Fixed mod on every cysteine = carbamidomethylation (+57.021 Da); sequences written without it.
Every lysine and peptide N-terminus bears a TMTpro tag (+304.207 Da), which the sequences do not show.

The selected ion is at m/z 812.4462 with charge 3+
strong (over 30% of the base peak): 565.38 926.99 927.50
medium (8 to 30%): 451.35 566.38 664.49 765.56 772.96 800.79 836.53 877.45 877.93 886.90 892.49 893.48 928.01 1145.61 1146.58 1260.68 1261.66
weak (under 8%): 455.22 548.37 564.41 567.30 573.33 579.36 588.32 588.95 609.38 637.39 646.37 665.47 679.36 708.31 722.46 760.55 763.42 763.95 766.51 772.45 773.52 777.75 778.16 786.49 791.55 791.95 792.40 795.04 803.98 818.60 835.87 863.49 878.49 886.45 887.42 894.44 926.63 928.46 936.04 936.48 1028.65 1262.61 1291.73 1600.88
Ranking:
1. SLGGGDTPGVDPLEATVNK, confident, 99%
Modifications: only the fixed ones; Elemental formula: C93[13C]14H177N23[15N]4O36; Precursor mass error: -1.4 ppm; Explained intensity: 60%; Source protein: Peptidase S8/S53 domain-containing protein (KY5_5080, A0A291QEW0); Measured neutral mass: 2434.317 Da; Specificity: one end was not made by the enzyme; Order not shown by the fragments: S1-T7, P8-V10, L13-E14
Assigned peaks:
| m/z | ion |
|---|---|
| 565.38 | y2 |
| 926.99 | b17-H2O++ |
| 566.38 | y2 13C |
| 892.49 | b7 |
| 836.53 | y5 |
| 1145.61 | b10 |
| 800.79 | b14++ |
| 893.48 | b7 13C |
| 1260.68 | b11 |
| 664.49 | y3 |
| 1146.58 | b10 13C |
| 1261.66 | b11 13C |
| 886.90 | b16++ |
| 451.35 | y1 |
| 877.45 | b16-H2O++ |
| 765.56 | y4 |
| 772.45 | y12++ |
| 835.87 | b15++ |
| 766.51 | y4 13C |
| 588.32 | y8++ |
| 665.47 | y3 13C |
| 548.37 | y2-NH3 |
| 936.04 | b17++ |
| 564.41 | b10-H2O++ |
| 679.36 | b12++ |
| 573.33 | b10++ |
| 818.60 | y5-H2O |
| 1028.65 | b9-H2O |

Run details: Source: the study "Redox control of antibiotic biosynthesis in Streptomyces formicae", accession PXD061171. Source organism: Streptomyces formicae. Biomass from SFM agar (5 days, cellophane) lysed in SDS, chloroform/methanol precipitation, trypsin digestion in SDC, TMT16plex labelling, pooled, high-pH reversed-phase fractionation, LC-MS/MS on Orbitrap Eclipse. Experimental condition: material: whole-cell biomass; medium: SFM agar; time: 5 days growth. Digestion: trypsin. MS2 spectra: CID, acquired on Orbitrap Eclipse. Low-resolution MS/MS; allow 0.5 m/z on fragment masses.